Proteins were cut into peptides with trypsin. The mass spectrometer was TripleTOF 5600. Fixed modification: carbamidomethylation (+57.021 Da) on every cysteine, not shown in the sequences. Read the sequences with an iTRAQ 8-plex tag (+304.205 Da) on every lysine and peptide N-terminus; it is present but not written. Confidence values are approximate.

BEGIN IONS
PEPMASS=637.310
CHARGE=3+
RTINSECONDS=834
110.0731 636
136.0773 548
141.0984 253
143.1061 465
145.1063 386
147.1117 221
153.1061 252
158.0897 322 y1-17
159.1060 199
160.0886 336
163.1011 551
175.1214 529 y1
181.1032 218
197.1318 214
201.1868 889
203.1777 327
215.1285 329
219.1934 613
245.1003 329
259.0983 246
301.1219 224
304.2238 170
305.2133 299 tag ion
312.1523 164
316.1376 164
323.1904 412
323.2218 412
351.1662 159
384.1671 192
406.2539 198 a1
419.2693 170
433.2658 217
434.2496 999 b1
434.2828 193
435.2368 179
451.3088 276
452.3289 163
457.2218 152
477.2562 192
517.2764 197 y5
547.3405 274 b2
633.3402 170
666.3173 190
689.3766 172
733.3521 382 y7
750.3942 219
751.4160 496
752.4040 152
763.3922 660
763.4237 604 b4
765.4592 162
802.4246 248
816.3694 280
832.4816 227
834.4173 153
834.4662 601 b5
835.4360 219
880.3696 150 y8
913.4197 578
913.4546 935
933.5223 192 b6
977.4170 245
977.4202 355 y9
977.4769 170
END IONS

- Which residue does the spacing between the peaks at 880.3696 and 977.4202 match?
  The distance between the peaks is 97.0506, which fits the residue mass of proline (P), 97.0528.

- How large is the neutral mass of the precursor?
  Applying (m/z − 1.00728) × 3 yields 1908.908 Da.

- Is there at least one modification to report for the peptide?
  The answer is yes: oxidation on M8.

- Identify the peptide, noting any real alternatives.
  {"EITDAVPM(ox)SEVAGDR": "near certain, 99%"}

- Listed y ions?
  y1, y5, y7, y8 and y9.